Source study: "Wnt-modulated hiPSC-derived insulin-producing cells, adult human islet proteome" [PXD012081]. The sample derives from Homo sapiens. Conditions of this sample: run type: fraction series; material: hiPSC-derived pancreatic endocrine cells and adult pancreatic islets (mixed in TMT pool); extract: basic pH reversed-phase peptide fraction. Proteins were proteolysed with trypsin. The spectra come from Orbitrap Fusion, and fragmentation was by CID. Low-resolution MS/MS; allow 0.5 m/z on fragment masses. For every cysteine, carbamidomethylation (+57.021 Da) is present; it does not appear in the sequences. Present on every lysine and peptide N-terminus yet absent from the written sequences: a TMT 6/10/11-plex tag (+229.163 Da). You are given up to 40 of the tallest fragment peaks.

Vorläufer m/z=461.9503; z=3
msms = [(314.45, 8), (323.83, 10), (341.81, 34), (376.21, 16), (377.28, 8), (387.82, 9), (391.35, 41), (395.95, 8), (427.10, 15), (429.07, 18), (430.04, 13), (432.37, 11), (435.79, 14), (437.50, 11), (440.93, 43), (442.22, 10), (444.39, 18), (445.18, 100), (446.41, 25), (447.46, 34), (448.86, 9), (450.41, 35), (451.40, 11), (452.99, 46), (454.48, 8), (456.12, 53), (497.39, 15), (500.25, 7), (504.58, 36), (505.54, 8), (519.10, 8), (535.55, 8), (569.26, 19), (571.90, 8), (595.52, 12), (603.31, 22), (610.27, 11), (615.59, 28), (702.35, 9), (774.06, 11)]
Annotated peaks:
376.21 → y1
603.31 → y3
702.35 → y4
569.26 → b3
341.81 → b4++
391.35 → b5++
440.93 → b6++
504.58 → b7++ or y2
456.12 → prec-H2O+++
Proposed peptide: SDHIVVQK
Confidence: 99%
Also possible: none
Mods: only the fixed ones; Molecular formula: C56[13C]8H108N14[15N]2O17; Explained intensity: 34%; Bond coverage: 5 of 7; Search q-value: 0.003; Organism: Homo sapiens; Residues whose order the peaks leave open: S1-H3